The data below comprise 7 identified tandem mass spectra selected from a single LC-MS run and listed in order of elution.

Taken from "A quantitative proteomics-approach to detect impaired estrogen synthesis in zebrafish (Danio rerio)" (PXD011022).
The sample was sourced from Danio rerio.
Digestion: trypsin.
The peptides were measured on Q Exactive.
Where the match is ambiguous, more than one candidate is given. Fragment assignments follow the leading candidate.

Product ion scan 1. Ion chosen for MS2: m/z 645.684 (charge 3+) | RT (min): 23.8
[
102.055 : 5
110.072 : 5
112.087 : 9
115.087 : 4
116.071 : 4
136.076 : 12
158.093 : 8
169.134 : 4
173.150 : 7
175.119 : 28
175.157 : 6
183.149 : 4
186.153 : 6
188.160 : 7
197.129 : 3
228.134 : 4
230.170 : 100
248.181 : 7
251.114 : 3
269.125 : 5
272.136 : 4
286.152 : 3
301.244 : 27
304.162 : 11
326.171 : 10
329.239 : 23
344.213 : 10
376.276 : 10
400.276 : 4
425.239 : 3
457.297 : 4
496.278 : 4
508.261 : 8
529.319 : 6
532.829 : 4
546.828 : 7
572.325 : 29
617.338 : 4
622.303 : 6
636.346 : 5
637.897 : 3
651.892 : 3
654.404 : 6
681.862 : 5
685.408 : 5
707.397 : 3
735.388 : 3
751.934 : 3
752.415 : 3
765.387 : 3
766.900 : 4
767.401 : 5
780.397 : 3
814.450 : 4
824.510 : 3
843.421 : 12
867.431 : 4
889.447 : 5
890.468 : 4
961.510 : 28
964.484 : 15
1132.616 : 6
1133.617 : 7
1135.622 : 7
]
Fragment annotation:
- 175.119: y1 +R
- 304.162: y2 +E
- 843.421: y7
- 508.261: b2 +[TMT6plex]-YD
- 622.303: b3 +N
- 735.388: b4 +L
- 546.828: b5^2 +K[TMT6plex]
- 651.892: b7^2 +PI
- 751.934: b9^2 +AE
- 158.093: y1-NH3
- 286.152: y2-H2O
- 707.397: a4
- 102.055: Imm-E
- 112.087: Imm-R-NH3
- 136.076: Imm-Y
- 230.170: cleaved tag
Putative IDs:
- [TMT6plex]-YDNLK[TMT6plex]PIAEEER | highly likely, 90%
Probable second peptide in the scan: [TMT6plex]-NLDIERPSYTNLNR (3+), giving b2 457.297, b3 572.325, y5 617.338, b4 685.408, y6 780.397, b5 814.450, y7 867.431, y8 964.484

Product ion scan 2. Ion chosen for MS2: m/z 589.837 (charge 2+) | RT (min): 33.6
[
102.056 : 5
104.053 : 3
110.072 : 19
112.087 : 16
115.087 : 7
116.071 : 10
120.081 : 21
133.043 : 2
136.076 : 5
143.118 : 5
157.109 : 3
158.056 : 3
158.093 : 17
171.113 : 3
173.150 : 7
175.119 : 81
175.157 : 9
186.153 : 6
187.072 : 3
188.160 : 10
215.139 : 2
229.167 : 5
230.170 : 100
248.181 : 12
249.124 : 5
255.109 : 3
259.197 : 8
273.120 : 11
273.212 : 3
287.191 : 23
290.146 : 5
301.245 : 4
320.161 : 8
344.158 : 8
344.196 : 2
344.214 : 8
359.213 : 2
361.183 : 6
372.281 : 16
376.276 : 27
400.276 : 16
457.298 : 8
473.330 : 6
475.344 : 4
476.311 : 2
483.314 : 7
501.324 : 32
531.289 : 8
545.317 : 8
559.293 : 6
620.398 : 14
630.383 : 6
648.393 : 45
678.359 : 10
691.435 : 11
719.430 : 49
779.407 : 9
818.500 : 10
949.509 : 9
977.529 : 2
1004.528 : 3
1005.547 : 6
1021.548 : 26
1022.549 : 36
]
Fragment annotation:
- 175.119: y1 +R
- 290.146: y2 +D
- 361.183: y3 +A
- 531.289: y5 +AV
- 678.359: y6 +F
- 779.407: y7 +T
- 287.191: b1 +[TMT6plex]-G
- 400.276: b2 +L
- 501.324: b3 +T
- 648.393: b4 +F
- 719.430: b5 +A
- 818.500: b6 +V
- 157.109: y1-H2O
- 158.093: y1-NH3
- 273.120: y2-NH3
- 344.158: y3-NH3
- 483.314: b3-H2O
- 630.383: b4-H2O
- 259.197: a1
- 372.281: a2
- 473.330: a3
- 620.398: a4
- 691.435: a5
- 143.118: int(AV-CO)
- 171.113: int(AV)
- 187.072: int(AD)
- 215.139: int(LT)
- 249.124: int(TF)
- 320.161: int(TFA)
- 112.087: Imm-R-NH3
- 120.081: Imm-F
- 230.170: cleaved tag
Putative IDs:
- [TMT6plex]-GLTFAVADR | almost certain, 99%

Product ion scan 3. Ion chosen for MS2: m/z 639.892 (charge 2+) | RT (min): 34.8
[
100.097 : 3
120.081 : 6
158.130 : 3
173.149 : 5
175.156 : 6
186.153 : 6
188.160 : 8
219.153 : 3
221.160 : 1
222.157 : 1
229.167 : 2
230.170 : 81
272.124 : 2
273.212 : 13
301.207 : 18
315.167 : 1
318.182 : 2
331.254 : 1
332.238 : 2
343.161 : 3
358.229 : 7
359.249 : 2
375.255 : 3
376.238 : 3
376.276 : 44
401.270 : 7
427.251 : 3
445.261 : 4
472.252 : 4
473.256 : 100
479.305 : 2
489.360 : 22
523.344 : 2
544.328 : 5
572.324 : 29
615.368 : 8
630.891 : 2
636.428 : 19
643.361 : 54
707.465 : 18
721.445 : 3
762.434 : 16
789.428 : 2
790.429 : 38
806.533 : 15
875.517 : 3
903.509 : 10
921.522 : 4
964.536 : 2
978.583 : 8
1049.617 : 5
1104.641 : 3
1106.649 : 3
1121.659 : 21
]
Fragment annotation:
- 376.276: y1 +K[TMT6plex]
- 489.360: y2 +I
- 636.428: y3 +F
- 707.465: y4 +A
- 806.533: y5 +V
- 978.583: y7 +GD
- 301.207: b1 +[TMT6plex]-A
- 358.229: b2 +G
- 473.256: b3 +D
- 572.324: b4 +V
- 643.361: b5 +A
- 790.429: b6 +F
- 903.509: b7 +I
- 359.249: y1-NH3
- 273.212: a1
- 445.261: a3
- 544.328: a4
- 615.368: a5
- 762.434: a6
- 875.517: a7
- 630.891: precursor-H2O^2
- 272.124: int(GDV)
- 318.182: int(VAF)
- 343.161: int(GDVA)
- 120.081: Imm-F
- 230.170: cleaved tag
Putative IDs:
- [TMT6plex]-AGDVAFIK[TMT6plex] | almost certain, 99%

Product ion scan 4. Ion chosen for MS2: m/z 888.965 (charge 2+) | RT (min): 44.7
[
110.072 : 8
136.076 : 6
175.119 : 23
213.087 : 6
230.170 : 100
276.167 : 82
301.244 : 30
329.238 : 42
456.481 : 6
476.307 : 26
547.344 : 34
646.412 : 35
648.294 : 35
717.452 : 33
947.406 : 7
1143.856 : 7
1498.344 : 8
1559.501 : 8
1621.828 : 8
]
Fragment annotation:
- 175.119: y1 +R
- 276.167: y2 +T
- 648.294: y5 +QED
- 947.406: y8 +SPD
- 329.238: b1 +[TMT6plex]-V
- 476.307: b2 +F
- 547.344: b3 +A
- 646.412: b4 +V
- 717.452: b5 +A
- 301.244: a1
- 213.087: int(PD)
- 230.170: cleaved tag
Putative IDs:
- [TMT6plex]-VFAVAISPDQEDTR | almost certain, 99%

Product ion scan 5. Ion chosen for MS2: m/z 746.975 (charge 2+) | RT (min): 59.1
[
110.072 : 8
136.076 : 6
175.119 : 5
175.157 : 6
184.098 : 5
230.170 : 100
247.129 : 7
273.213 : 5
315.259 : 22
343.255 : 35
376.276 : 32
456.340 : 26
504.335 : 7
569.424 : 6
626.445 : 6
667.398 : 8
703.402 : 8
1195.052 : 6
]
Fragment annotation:
- 376.276: y1 +K[TMT6plex]
- 504.335: y2 +Q
- 667.398: y3 +Y
- 343.255: b1 +[TMT6plex]-L
- 456.340: b2 +L
- 569.424: b3 +I
- 626.445: b4 +G
- 315.259: a1
- 136.076: Imm-Y
- 230.170: cleaved tag
Putative IDs:
- [TMT6plex]-LLIGTVYQK[TMT6plex] | almost certain, 99%

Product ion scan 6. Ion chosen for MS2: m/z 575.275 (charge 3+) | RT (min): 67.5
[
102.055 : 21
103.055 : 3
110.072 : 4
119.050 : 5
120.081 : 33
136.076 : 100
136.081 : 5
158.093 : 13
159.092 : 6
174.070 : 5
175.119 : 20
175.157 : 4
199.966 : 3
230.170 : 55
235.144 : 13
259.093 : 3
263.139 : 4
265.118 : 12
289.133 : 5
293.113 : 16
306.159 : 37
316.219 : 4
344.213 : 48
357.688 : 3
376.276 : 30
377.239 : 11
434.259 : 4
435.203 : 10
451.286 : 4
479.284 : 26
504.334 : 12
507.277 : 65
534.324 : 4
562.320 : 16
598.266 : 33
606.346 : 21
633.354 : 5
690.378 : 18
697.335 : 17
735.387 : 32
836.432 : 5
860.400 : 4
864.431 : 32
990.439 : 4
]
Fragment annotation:
- 175.119: y1 +R
- 306.159: y2 +M
- 435.203: y3 +E
- 598.266: y4 +Y
- 697.335: y5 +V
- 860.400: y6 +Y
- 344.213: b1 +[TMT6plex]-N
- 507.277: b2 +Y
- 606.346: b3 +V
- 735.387: b4 +E
- 864.431: b5 +E
- 158.093: y1-NH3
- 289.133: y2-NH3
- 316.219: a1
- 479.284: a2
- 836.432: a5
- 235.144: int(YV-CO)
- 259.093: int(EE)
- 263.139: int(YV)
- 265.118: int(EY-CO)
- 293.113: int(EY)
- 102.055: Imm-E
- 136.076: Imm-Y
- 230.170: cleaved tag
Putative IDs:
- [TMT6plex]-NYVEEYVYEMR | almost certain, 99%

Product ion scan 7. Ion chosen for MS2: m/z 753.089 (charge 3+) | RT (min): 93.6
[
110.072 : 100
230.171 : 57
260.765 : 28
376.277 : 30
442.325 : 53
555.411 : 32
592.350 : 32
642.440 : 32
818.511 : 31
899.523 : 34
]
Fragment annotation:
- 376.277: y1 +K[TMT6plex]
- 592.350: y3 +ES
- 899.523: y6 +HGI
- 442.325: b2 +[TMT6plex]-VL
- 555.411: b3 +I
- 642.440: b4 +S
- 110.072: Imm-H
- 230.171: cleaved tag
Putative IDs:
- [TMT6plex]-VLISSLQDC[Carbamidomethyl]LHGIESK[TMT6plex] | highly likely, 90%